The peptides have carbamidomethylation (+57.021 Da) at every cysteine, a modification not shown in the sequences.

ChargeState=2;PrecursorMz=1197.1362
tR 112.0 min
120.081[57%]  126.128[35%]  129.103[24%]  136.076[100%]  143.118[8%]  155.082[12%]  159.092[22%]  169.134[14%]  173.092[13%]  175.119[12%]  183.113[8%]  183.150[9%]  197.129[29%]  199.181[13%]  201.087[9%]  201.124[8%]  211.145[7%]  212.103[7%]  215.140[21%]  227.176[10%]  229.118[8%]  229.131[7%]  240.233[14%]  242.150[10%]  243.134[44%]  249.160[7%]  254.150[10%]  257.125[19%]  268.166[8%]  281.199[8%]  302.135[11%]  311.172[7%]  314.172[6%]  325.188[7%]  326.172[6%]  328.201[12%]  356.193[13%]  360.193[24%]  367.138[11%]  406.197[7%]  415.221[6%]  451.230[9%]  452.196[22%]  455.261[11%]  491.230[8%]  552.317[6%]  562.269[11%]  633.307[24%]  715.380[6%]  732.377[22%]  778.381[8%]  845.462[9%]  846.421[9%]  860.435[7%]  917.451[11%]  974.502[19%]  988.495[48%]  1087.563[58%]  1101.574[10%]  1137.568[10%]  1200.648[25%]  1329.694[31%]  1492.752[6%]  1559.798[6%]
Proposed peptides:
1) VGAGAPVYMAAVLEYLTAEILEL | strong, 90%
Formula: C111H177N23O33S | Calculated monoisotopic mass: 2392.2600 Da | Cleavages seen: 10 of 22 | Neutral mass: 2392.258 Da | Peptide ends: one end was not made by the enzyme | Order not fixed by the main ion series: V1-A5, P6-V7, L16-L23
Marked peaks: a2 = 129.103, immonium Y = 136.076, int AAV = 242.150, y2-18 = 243.134, int GAGA = 257.125, int APV = 268.166, int TAE = 302.135, int AEI = 314.172, int GAPV = 325.188, a5 = 328.201, b5 = 356.193, int PVY = 360.193, int LEY = 406.197, int LTAE = 415.221, int PVYM = 491.230, b7 = 552.317, int PVYMA = 562.269, int PVYMAA = 633.307, b8 = 715.380, b9 = 846.421, b10 = 917.451, b11 = 988.495, b12 = 1087.563, b13 = 1200.648, b14 = 1329.694, b15 = 1492.752

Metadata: The sample originates from Homo sapiens. The study asks whether the hypomethylating agent 5-azacytidine increases presentation of MHC-I-associated peptides derived from endogenous retroelements and cancer-testis antigens in acute myeloid leukemia cell lines. AML cell lines were treated with azacytidine or left untreated, and their MHC-I immunopeptidomes were profiled by TMT-labelled LC-MS/MS alongside RNA-seq in a proteogenomic approach. Conditions of this sample: strain: OCI-AML3; material: cells; health: adult acute myelomonocytic leukemia; extract: MHC-I immunoprecipitated peptides (W6/32); medium: MEM alpha with 10% FBS. Protease for the digest: trypsin. The mass spectrometer was Orbitrap Exploris 480.